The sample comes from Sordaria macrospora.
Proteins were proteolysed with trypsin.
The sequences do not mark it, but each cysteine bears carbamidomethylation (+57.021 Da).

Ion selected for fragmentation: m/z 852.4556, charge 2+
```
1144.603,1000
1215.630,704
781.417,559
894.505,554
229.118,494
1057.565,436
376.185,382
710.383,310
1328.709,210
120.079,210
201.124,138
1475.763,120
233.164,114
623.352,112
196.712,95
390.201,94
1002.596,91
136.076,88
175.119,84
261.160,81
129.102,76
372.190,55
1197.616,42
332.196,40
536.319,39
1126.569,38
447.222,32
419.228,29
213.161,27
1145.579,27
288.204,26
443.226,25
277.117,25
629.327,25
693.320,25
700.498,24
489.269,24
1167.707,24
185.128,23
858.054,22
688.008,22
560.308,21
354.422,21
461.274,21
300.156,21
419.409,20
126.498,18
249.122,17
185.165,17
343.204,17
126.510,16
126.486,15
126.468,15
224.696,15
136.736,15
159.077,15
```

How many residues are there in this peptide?
It contains 15 residues.

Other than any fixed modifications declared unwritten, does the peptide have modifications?
None.

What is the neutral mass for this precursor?
1702.897 Da, obtained as 2 × (m/z − 1.00728).

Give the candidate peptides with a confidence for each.
VEFLASYLASSFTLR - 0.99

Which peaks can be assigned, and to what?
imm. F (120.079), imm. Y (136.076), internal AS (159.077), y1 (175.119), internal LA (185.128), a2 (201.124), b2 (229.118), internal FL-CO (233.164), internal FT (249.122), internal FL (261.160), internal EF (277.117), y2 (288.204), internal FLA (332.196), internal EFL-H2O (372.190), b3 (376.185), internal EFL (390.201), internal FLAS (419.228), a4 (461.274), b4 (489.269), y4 (536.319), b5 (560.308), y5 (623.352), b6-H2O (629.327), y6 (710.383), y7 (781.417), y8 (894.505), y9 (1057.565), y10 (1144.603), y11-H2O (1197.616), y11 (1215.630), y12 (1328.709)

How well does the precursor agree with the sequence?
Expected m/z 852.4538; deviation +2.1 ppm.

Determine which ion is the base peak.
The peak at m/z 1144.603 is assigned to y10, which represents the last 10 residues (SYLASSFTLR), charge 1+.